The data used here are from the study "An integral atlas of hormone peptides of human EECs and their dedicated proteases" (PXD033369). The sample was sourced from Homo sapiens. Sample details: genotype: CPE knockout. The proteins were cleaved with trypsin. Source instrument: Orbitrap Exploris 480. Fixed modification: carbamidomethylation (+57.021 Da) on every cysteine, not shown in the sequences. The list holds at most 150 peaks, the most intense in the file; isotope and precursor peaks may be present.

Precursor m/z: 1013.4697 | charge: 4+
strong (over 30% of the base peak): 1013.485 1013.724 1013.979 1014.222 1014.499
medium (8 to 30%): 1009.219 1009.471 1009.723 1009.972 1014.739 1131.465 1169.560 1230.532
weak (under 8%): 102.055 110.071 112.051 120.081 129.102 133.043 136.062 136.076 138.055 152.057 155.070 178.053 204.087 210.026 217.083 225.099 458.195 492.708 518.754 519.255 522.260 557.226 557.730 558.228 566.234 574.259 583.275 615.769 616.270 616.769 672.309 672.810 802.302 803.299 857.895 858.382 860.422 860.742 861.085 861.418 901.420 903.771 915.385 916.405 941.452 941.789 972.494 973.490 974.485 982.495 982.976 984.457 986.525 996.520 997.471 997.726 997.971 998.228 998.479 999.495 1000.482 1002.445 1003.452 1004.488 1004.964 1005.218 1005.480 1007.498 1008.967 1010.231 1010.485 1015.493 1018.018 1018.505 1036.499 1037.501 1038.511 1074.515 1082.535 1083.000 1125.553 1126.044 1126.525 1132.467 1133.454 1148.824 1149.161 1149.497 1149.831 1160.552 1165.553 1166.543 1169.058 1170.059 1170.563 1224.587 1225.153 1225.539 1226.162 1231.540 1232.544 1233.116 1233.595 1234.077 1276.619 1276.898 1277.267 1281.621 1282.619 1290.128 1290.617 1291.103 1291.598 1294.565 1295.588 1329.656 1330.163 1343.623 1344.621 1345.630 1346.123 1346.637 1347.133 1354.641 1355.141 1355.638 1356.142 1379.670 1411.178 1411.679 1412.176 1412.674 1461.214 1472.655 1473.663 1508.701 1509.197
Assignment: HSGFEDELSEVLENQSSQAELKEAVEEPSSKDVM[+15.9949]EK, probability 90%
PTMs: oxidation on M34 | Molecular formula: C169H268N44O69S | Calculated monoisotopic mass: 4049.8535 Da | Error: -0.9 ppm | Matched intensity: 31% | Bond coverage: 16 of 35 | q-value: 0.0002 | Source protein: Chromogranin-A (CHGA, P10645) | Measured neutral mass: 4049.850 Da | Residues whose order the peaks leave open: H1-S2, G3-E7, S9-E10, S17-Q18, E20-V25, P28-D32, V33-K36
Marked peaks: 522.260 [y4] | 1036.499 [y9] | 518.754 [y9^2] | 1165.553 [y10] | 583.275 [y10^2] | 1294.565 [y11] | 982.495 [y17^2] | 1018.018 [y18^2] | 1125.553 [y20^2] | 1169.058 [y21^2] | 1233.116 [y22^2] | 1290.128 [y23^2] | 860.422 [y23^3] | 1354.641 [y24^2] | 1411.178 [y25^2] | 225.099 [b2] | 802.302 [b7] | 915.385 [b8] | 458.195 [b8^2] | 1131.465 [b10] | 566.234 [b10^2] | 1230.532 [b11] | 615.769 [b11^2] | 1343.623 [b12] | 672.309 [b12^2] | 1472.655 [b13] | 857.895 [b15^2] | 129.102 [y1-18] | 1018.505 [y9-18] | 574.259 [y10-18^2] | 1329.656 [y12-64] | 1009.471 [y18-17^2] | 1160.552 [y21-17^2] | 1224.587 [y22-17^2] | 1281.621 [y23-17^2] | 492.708 [b9-18^2] | 557.226 [b10-18^2] | 997.471 [parent-64^4] | 1008.967 [parent-18^4] | 1009.219 [parent-17^4] | 217.083 [internal SE] | 102.055 [immonium E] | 110.071 [immonium H] | 120.081 [immonium F] | 519.255 [y9^2 13C] | 557.730 [b10-18^2 13C] | 558.228 [b10-18^2 13C2] | 616.270 [b11^2 13C] | 616.769 [b11^2 13C2] | 672.810 [b12^2 13C] | 803.299 [b7 13C] | 997.726 [parent-64^4 13C] | 997.971 [parent-64^4 13C2] | 998.228 [parent-64^4 13C3] | 1009.972 [y18-17^2 13C] | 1037.501 [y9 13C] | 1038.511 [y9 13C2] | 1132.467 [b10 13C] | 1169.560 [y21^2 13C] | 1170.059 [y21^2 13C2] | 1170.563 [y21^2 13C3] | 1231.540 [b11 13C] | 1232.544 [b11 13C2] | 1344.621 [b12 13C] | 1345.630 [b12 13C2] | 1346.637 [b12 13C3] | 1355.141 [y24^2 13C] | 1355.638 [y24^2 13C2] | 1356.142 [y24^2 13C3] | 1411.679 [y25^2 13C] | 1412.176 [y25^2 13C2] | 1412.674 [y25^2 13C3] | 1473.663 [b13 13C]